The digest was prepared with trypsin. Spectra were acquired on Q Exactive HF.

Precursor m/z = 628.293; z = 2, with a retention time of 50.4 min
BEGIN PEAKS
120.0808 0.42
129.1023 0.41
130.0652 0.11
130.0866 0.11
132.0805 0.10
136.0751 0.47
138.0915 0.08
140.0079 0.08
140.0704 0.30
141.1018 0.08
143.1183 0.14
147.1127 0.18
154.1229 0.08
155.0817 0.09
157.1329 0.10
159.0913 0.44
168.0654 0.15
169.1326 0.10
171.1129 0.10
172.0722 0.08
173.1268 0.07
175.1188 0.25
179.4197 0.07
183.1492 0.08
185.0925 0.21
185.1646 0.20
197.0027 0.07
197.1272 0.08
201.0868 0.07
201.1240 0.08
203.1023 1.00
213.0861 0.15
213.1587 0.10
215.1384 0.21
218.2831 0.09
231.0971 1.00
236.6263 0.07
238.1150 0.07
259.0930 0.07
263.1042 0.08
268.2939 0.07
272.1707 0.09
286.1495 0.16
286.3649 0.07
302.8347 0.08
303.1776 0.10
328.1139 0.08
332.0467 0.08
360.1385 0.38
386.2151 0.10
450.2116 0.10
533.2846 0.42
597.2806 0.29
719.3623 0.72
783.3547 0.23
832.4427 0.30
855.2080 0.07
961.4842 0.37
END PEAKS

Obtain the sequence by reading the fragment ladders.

The 2+ precursor ion, m/z 628.293, has neutral mass 1254.571 Da.

The y ladder begins at 19.018 (water plus a proton) and is read from the C-terminus:
y1 175.1188: +156.1010 = R
y2 303.1776: +128.0588 = Q
y3 450.2116: +147.0340 = M(+15.99)
y4 597.2806: +147.0690 = F
y5 783.3547: +186.0741 = W
Last y ion to whole peptide (MH+): 472.22 = an open gap

With a proton (1.007) as the starting point, the b ladder from the N-terminus reads:
b2 231.0971: +230.0898 = a gap consistent with E + T, or M + V
b3 360.1385: +129.0414 = E

From b 360.1385, y 783.3547 and the neutral mass: 113.09 = L/I

Combined: {230.0898}ELWFM[+15.9949]QR. These steps give only the mass of each gap. Leu and Ile weigh the same, so both are written L.

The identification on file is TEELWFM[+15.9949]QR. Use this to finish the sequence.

- TE: calculated 230.090, observed 230.0898
Total: 1254.570 Da calculated, 1254.571 Da from the precursor.

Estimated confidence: 0.99
Peak assignments: [(120.0808, "Imm-F"), (159.0913, "Imm-W"), (175.1188, "y1"), (203.1023, "a2"), (213.0861, "b2-H2O"), (231.0971, "b2"), (286.1495, "y2-NH3"), (303.1776, "y2"), (360.1385, "b3"), (386.2151, "y3-CH4SO"), (450.2116, "y3"), (533.2846, "y4-CH4SO"), (597.2806, "y4"), (719.3623, "y5-CH4SO"), (783.3547, "y5"), (832.4427, "y6-CH4SO"), (961.4842, "y7-CH4SO")]